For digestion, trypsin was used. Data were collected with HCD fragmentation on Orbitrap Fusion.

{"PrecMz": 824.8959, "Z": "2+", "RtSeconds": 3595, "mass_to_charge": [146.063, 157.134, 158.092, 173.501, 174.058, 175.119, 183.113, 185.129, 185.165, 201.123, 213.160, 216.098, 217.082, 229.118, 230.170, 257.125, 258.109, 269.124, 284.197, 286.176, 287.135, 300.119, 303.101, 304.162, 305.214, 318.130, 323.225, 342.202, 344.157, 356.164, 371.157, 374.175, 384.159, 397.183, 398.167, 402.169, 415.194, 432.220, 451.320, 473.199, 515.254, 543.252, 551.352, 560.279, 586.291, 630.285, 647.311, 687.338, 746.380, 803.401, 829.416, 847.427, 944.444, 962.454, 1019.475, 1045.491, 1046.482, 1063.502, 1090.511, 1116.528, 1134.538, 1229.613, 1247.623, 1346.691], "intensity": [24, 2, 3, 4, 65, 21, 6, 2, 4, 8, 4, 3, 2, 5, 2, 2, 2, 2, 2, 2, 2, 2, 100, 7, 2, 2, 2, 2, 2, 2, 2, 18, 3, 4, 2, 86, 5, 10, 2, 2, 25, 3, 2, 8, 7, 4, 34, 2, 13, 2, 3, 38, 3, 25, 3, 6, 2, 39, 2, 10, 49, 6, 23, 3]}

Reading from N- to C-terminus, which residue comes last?
Arginine (R).

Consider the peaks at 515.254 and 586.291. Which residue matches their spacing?
That is a gap of 71.037, so it matches alanine (A) (residue mass 71.037).

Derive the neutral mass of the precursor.
1647.777 Da, where the mass equals 2 times (m/z − 1.00728).

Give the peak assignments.
a(1) 146.063; int. LA-CO 157.134; y(1)-NH3 158.092; b(1) 174.058; y(1) 175.119; int. TV-H2O 183.113; int. LA 185.129; int. VL-CO 185.165; int. TV 201.123; int. VL 213.160; int. SQ 216.098; int. TD 217.082; int. EV 229.118; int. QQ 257.125; int. QE 258.109; int. VLA 284.197; int. LAT 286.176; y(2)-NH3 287.135; int. TDT-H2O 300.119; b(2) 303.101; y(2) 304.162; int. TDT 318.130; int. EVL 342.202; int. SQQ 344.157; a(3) 374.175; b(3)-H2O 384.159; b(3) 402.169; y(3)-NH3 415.194; y(3) 432.220; int. SQQE 473.199; b(4) 515.254; y(4)-NH3 543.252; y(4) 560.279; b(5) 586.291; y(5)-NH3 630.285; y(5) 647.311; b(6) 687.338; y(6) 746.380; y(7)-H2O 829.416; y(7) 847.427; y(8)-H2O 944.444; y(8) 962.454; y(9)-H2O 1045.491; y(9)-NH3 1046.482; y(9) 1063.502; y(10)-H2O 1116.528; y(10) 1134.538; y(11)-H2O 1229.613; y(11) 1247.623; y(12) 1346.691

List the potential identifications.
(ac)-MEVLATDTVSQQER
Conf.: very strong
Not ruled out: nothing close

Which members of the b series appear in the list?
b1, b2, b3, b4, b5 and b6.

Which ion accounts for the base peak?
m/z 303.101 = b(2); the first 2 residues (ME), charge 1+.

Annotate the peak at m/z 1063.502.
Assignment for m/z 1063.502: y(9), i.e. the last 9 residues (TDTVSQQER), charge 1+.